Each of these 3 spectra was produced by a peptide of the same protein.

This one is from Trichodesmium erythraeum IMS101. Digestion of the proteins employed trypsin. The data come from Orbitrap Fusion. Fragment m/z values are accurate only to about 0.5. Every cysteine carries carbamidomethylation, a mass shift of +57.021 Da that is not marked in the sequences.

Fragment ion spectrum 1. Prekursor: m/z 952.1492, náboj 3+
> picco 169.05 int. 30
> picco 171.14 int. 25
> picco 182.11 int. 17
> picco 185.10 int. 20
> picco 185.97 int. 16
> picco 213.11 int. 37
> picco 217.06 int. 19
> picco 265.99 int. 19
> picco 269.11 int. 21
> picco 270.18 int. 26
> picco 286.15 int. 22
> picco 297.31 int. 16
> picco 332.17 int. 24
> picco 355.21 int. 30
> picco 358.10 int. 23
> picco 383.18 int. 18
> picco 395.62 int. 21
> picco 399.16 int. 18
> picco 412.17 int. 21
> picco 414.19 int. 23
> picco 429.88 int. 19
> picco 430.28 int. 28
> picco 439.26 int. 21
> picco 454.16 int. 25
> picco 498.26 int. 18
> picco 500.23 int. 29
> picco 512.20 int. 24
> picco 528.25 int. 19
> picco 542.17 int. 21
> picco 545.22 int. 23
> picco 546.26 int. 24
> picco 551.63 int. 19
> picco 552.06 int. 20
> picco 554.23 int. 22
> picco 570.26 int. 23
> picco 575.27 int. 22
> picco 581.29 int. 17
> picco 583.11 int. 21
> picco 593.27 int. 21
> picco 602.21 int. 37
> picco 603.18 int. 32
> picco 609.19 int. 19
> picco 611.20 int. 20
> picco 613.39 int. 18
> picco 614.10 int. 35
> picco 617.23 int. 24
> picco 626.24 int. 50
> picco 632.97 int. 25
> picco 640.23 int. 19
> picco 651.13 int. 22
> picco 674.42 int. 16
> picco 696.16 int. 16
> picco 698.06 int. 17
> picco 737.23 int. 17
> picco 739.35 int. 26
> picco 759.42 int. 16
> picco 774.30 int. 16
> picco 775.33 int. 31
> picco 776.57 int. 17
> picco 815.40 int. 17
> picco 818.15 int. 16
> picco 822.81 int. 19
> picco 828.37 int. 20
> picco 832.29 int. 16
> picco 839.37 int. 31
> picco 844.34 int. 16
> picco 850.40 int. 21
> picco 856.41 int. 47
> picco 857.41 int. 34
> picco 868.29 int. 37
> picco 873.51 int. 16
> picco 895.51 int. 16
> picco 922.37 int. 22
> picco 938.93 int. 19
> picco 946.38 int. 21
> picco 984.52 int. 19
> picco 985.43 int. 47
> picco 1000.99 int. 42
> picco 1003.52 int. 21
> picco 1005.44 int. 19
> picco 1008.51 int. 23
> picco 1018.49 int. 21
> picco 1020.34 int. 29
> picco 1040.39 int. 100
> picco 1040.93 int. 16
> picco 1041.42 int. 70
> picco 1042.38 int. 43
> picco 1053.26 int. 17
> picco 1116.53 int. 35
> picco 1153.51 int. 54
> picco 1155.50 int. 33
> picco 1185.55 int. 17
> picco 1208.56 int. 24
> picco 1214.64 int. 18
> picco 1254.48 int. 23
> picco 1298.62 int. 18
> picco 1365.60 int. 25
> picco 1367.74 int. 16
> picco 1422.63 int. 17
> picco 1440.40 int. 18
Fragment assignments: 512.20 (y4+) | 626.24 (y5+) | 739.35 (y6+) | 868.29 (y7+) | 1040.39 (y9+) | 1153.51 (y10+) | 1254.48 (y11+) | 213.11 (b2+) | 270.18 (b3+) | 383.18 (b4+) | 856.41 (b9+) | 1003.52 (b10+) | 1116.53 (b11+) | 609.19 (y5-NH3+) | 850.40 (y7-H2O+) | 1365.60 (y12-NH3+) | 1422.63 (y13-NH3+) | 1185.55 (b12-H2O+) | 1298.62 (b13-H2O+) | 185.10 (a2+) | 355.21 (a4+) | 828.37 (a9+) | 946.38 (precursor-H2O+++)
Best match: IVGLEEASGFISIVGQTIGDELNSDYK
Confidence: 99%
Other possibilities: n/a

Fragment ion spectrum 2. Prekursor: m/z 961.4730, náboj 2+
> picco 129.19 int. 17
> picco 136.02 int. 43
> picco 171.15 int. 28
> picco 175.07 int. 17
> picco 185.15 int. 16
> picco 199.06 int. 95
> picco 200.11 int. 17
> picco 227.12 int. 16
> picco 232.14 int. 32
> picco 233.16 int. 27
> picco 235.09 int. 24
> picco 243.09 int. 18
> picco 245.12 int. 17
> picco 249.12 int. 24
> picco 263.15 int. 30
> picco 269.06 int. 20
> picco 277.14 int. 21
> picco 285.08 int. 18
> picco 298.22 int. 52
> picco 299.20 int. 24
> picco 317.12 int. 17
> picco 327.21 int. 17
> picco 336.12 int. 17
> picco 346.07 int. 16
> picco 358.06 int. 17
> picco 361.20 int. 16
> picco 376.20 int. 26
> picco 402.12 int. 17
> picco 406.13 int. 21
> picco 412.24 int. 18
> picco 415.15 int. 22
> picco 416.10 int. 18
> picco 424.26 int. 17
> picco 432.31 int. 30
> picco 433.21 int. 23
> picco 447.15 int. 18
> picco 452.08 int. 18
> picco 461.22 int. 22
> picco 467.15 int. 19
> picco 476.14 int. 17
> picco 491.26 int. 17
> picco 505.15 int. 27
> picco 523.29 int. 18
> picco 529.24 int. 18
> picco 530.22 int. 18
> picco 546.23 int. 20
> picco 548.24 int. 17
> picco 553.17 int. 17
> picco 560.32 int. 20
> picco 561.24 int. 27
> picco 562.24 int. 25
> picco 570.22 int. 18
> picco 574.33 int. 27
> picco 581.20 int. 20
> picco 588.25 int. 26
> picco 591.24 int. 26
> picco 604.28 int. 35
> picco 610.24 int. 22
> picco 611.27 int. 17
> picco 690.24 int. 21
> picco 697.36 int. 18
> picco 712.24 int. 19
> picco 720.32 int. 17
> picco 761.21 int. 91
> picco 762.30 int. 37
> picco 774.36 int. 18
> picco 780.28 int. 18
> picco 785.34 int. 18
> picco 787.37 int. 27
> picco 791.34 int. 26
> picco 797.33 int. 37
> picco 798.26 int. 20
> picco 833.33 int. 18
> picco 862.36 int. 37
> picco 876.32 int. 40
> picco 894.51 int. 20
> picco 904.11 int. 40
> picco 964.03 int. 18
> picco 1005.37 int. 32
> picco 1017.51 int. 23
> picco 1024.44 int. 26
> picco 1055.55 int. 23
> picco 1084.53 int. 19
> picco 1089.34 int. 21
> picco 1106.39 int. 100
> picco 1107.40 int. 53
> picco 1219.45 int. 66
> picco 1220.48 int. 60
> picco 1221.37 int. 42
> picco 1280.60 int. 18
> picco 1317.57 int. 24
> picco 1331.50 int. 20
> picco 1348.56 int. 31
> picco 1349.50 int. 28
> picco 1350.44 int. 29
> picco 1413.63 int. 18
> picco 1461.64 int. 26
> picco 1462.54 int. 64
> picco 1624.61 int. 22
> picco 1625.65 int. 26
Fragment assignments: 175.07 (y1+) | 232.14 (y2+) | 361.20 (y3+) | 432.31 (y4+) | 561.24 (y5+) | 690.24 (y6+) | 761.21 (y7+) | 876.32 (y8+) | 1005.37 (y9+) | 1106.39 (y10+) | 1219.45 (y11+) | 610.24 (y11++) | 1348.56 (y12+) | 1461.64 (y13+) | 1624.61 (y14+) | 862.36 (y15++) | 199.06 (b2+) | 298.22 (b3+) | 461.22 (b4+) | 574.33 (b5+) | 415.15 (y4-NH3+) | 1331.50 (y12-NH3+) | 171.15 (a2+) | 546.23 (a5+) | 136.02 (imm(Y)) | 762.30 (y7+ isotope) | 1107.40 (y10+ isotope) | 1220.48 (y11+ isotope) | 1349.50 (y12+ isotope) | 1625.65 (y14+ isotope)
Best match: VVVYLELTEDAEEAEGR
Confidence: 99%
Other possibilities: n/a

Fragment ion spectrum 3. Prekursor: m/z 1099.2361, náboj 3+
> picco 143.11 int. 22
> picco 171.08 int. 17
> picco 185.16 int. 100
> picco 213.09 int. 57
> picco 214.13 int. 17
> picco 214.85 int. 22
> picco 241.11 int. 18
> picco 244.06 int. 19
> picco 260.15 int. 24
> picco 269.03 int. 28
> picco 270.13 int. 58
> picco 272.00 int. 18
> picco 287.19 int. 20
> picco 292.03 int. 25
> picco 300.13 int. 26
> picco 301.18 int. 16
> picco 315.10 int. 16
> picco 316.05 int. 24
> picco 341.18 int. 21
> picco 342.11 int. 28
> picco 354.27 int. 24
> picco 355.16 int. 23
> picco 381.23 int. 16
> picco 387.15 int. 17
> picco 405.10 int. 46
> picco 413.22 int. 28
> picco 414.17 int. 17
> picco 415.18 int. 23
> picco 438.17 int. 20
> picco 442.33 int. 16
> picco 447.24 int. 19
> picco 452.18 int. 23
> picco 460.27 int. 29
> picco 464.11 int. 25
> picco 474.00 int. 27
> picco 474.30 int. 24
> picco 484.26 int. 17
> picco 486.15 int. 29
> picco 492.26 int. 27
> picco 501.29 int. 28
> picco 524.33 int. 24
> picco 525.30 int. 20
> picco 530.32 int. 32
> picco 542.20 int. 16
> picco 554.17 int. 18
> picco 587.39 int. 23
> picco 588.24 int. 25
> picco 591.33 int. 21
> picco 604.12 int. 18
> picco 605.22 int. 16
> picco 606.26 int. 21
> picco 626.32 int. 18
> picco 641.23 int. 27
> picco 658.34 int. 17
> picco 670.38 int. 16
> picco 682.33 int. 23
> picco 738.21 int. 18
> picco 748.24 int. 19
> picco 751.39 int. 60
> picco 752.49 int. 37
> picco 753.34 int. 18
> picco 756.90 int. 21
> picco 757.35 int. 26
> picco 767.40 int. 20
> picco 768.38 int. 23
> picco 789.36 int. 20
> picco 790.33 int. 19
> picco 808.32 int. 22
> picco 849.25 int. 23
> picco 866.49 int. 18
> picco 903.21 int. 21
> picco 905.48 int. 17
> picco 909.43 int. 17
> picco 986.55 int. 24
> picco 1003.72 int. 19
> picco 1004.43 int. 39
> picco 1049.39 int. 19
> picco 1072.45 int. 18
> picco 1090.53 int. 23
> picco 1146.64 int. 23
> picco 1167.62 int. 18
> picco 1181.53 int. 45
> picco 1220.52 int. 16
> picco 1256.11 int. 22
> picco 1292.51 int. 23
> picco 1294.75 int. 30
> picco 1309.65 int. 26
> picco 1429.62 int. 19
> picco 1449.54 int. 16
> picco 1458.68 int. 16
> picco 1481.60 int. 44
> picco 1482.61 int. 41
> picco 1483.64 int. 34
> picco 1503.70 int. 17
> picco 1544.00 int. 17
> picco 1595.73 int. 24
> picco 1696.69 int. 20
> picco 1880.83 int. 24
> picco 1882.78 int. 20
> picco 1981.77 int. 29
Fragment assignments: 260.15 (y2+) | 460.27 (y4+) | 588.24 (y5+) | 751.39 (y6+) | 866.49 (y7+) | 1309.65 (y11+) | 1481.60 (y13+) | 1880.83 (y17+) | 1090.53 (y20++) | 1220.52 (y22++) | 213.09 (b2+) | 270.13 (b3+) | 641.23 (b6+) | 185.16 (a2+) | 484.26 (a5+) | 1292.51 (y24++ or y11-NH3+) | 752.49 (y6+ isotope) | 1482.61 (y13+ isotope)
Best match: IVGLEEASGFISIVGQTIGDELNSDYKEALK
Confidence: 99%
Other possibilities: n/a

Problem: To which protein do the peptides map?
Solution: Putative transcriptional regulator (Tery_0202, Q119Y3).

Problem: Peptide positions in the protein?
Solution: IVGLEEASGFISIVGQTIGDELNSDYK (38-64), IVGLEEASGFISIVGQTIGDELNSDYKEALK (38-68), VVVYLELTEDAEEAEGR (157-173).

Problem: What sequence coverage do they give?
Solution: 48 of 178 residues, which is 27%.